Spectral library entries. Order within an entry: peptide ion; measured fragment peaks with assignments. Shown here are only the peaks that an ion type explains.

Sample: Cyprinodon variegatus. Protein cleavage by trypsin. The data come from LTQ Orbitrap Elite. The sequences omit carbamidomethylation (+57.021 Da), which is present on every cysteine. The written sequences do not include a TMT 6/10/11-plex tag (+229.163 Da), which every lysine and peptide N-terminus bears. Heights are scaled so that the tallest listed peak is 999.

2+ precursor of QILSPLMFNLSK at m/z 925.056
104.05 [14] imm(M), 120.08 [26] imm(F), 230.17 [835] tag ion, 280.17 [23] int(LSP-H2O), 298.18 [70] int(LSP),
330.23 [364] a1, 342.18 [51] int(PLM), 358.23 [999] b1, 376.28 [172] y1, 393.16 [31] int(MFN),
429.22 [26] int(SPLM), 443.32 [209] a2, 463.31 [229] y2, 471.31 [526] b2, 489.25 [26] int(PLMF),
556.40 [72] a3, 576.39 [100] y3, 584.40 [334] b3, 603.29 [25] int(PLMFN), 643.43 [75] a4,
653.42 [91] b4-H2O, 671.43 [356] b4, 690.43 [132] y4, 716.38 [21] int(PLMFNL), 837.50 [121] y5,
853.56 [36] a6, 881.57 [129] b6, 968.54 [72] y6, 1012.60 [54] b7, 1081.62 [26] y7,
1159.67 [27] b8, 1161.64 [22] y8-NH3, 1178.68 [163] y8
ID confidence: 99%

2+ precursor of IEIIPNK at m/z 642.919
230.17 [999] tag ion, 315.26 [237] a1, 343.25 [204] b1, 356.22 [17] int(EII), 376.28 [233] y1,
444.30 [110] a2, 472.30 [897] b2, 490.32 [94] y2, 557.39 [186] a3, 570.35 [18] y3-NH3,
585.38 [604] b3, 587.37 [943] y3, 670.47 [105] a4, 698.46 [310] b4, 700.46 [109] y4,
813.54 [24] y5, 909.56 [14] b6, 942.58 [44] y6, 1284.83 [242] precursor
ID confidence: 99%

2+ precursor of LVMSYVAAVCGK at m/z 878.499
230.17 [999] tag ion, 315.26 [271] a1, 343.25 [523] b1, 414.33 [106] a2, 442.32 [401] b2,
573.36 [230] b3, 593.33 [137] y3, 660.39 [250] b4, 692.40 [91] y4, 763.43 [150] y5,
795.46 [97] a5, 823.46 [286] b5, 834.47 [143] y6, 993.56 [148] b7, 1314.66 [131] y10
ID confidence: 99%

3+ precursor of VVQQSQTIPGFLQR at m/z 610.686
101.07 [141] imm(Q), 120.08 [114] imm(F), 175.12 [62] y1, 230.17 [458] tag ion, 301.24 [98] a1,
303.18 [74] y2, 329.24 [286] b1, 428.31 [391] b2, 556.37 [520] b3, 620.35 [142] y5,
656.43 [100] a4, 684.42 [188] b4, 717.41 [999] y6, 1397.77 [124] b11-NH3
ID confidence: 99%